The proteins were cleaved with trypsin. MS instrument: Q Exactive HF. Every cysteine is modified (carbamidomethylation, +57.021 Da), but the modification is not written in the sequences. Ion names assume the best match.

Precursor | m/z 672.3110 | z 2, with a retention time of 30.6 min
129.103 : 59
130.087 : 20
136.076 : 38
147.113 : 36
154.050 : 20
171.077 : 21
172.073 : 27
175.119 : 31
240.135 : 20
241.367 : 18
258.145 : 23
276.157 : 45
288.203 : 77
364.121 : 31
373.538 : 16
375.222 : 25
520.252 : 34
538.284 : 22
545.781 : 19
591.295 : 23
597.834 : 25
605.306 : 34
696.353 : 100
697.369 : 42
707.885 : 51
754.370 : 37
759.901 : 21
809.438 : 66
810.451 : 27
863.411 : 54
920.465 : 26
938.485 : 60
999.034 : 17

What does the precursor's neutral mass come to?
In daltons, 1342.607, from (m/z − 1.00728) × 2.

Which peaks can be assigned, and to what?
147.113 = y(1) +K, 276.157 = y(2) +E, 375.222 = y(3) +V, 538.284 = y(4) +Y, 696.353 = y(6) +GT, 809.438 = y(7) +I, 938.485 = y(8) +E, 172.073 = b(2) +GN, 129.103 = y(1)-H2O, 130.087 = y(1)-NH3, 258.145 = y(2)-H2O, 920.465 = y(8)-H2O, 136.076 = immonium Y

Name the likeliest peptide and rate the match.
GNSM(+15.99)EIGTYVEK
Estimated probability: 0.99